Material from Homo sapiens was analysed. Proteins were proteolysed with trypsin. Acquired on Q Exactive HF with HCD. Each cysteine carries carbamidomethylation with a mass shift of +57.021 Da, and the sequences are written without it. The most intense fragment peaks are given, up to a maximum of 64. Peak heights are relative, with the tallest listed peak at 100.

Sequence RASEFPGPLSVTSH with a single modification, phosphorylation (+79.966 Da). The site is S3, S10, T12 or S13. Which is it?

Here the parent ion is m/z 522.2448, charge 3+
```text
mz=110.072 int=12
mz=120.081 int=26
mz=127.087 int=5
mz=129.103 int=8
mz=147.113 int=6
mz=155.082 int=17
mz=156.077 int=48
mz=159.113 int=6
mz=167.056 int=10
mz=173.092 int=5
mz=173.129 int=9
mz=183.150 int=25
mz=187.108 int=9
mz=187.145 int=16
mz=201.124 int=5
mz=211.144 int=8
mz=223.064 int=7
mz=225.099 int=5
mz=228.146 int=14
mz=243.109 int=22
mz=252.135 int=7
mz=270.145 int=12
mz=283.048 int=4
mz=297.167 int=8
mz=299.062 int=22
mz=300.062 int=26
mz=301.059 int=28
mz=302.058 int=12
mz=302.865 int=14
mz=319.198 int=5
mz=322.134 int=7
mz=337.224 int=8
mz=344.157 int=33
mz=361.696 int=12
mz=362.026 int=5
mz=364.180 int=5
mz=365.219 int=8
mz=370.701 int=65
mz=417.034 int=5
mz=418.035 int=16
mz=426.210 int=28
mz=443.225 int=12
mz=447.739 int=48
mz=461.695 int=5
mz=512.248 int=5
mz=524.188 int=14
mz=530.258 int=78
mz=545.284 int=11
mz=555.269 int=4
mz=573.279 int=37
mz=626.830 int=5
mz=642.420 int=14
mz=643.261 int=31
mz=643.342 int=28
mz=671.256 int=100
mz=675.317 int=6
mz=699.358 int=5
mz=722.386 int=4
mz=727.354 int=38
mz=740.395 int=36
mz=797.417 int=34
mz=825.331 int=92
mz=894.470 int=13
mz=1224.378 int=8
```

Take y5 at 530.258, b5 at 671.256 and b7 at 825.331: this evidence fits S3 and not S10. S3, not T12, is consistent with y5 at 530.258, b5 at 671.256 and b7 at 825.331. For y5 at 530.258, b5 at 671.256 and b7 at 825.331, S3 gives a match and placement on S13 gives none. RAS(+79.97)EFPGPLSVTSH, with S3 as the site.

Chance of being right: 0.99
Fragment annotation:
110.072 H immonium
120.081 F immonium
127.087 PG-CO internal
155.082 PG internal
156.077 y1
159.113 SV-CO internal
173.129 LS-CO internal
183.150 PL-CO internal
187.108 SV internal
201.124 LS internal
211.144 PL internal
225.099 y2-H2O
228.146 b2
243.109 y2
252.135 PGP internal
297.167 b3-H3PO4
344.157 y3
361.696 y7-H2O^2
364.180 b7-H3PO4^2
365.219 PGPL internal
370.701 y7^2
426.210 b4-H3PO4
443.225 y4
447.739 y9^2
461.695 b8^2
512.248 y5-H2O
524.188 b4
530.258 y5
573.279 b5-H3PO4
643.261 a5
643.342 y6
671.256 b5
722.386 y7-H2O
727.354 b7-H3PO4
740.395 y7
797.417 y8
825.331 b7
894.470 y9